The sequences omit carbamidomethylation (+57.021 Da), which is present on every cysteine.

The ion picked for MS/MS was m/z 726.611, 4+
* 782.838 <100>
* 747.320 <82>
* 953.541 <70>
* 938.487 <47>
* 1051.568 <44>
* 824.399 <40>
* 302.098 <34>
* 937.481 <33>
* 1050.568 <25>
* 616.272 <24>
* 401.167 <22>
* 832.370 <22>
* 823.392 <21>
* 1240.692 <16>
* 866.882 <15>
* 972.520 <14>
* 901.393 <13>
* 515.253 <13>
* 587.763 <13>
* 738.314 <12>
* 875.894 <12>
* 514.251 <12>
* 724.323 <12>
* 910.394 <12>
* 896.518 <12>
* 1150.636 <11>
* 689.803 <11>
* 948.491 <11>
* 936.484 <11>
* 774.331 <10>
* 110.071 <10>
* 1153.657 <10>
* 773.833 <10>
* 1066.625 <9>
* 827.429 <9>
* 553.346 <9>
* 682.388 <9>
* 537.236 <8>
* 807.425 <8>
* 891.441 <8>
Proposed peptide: HSDYRDVAETGFDAVSSIGLTEHIGVK (confidence 99%)
PTMs: none | Matched intensity: 55% | Cleavages seen: 13 of 26 | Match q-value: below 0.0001 | Protein: Probable fatty acid methyltransferase Rv3720 (Rv3720, O69687) | Protein positions: 253-279 | Observed mass: 2902.415 Da
Explained peaks: {"553.35": "y5", "682.39": "y6", "896.52": "y8", "953.54": "y9", "1066.63": "y10", "1153.66": "y11", "1240.69": "y12", "537.24": "b9²⁺", "587.76": "b10²⁺", "616.27": "b11²⁺", "689.80": "b12²⁺", "747.32": "b13²⁺", "782.84": "b14²⁺", "832.37": "b15²⁺", "875.89": "b16²⁺", "738.31": "b13-H2O²⁺", "773.83": "b14-H2O²⁺", "866.88": "b16-H2O²⁺", "910.39": "b17-H2O²⁺", "110.07": "imm H", "774.33": "b14-H2O²⁺ 13C"}
Another precursor seems to contribute: DGEVLIVDEFTGR, 2+, precursor 725.37. Ions: b3 302.10, b4 401.17, b5 514.25, y6 724.32, y7 823.39, y8 936.48

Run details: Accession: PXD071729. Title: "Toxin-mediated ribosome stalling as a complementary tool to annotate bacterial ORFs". Source organism: Mycobacterium tuberculosis H37Rv. For digestion, trypsin was used. Analysis was carried out on Orbitrap Eclipse.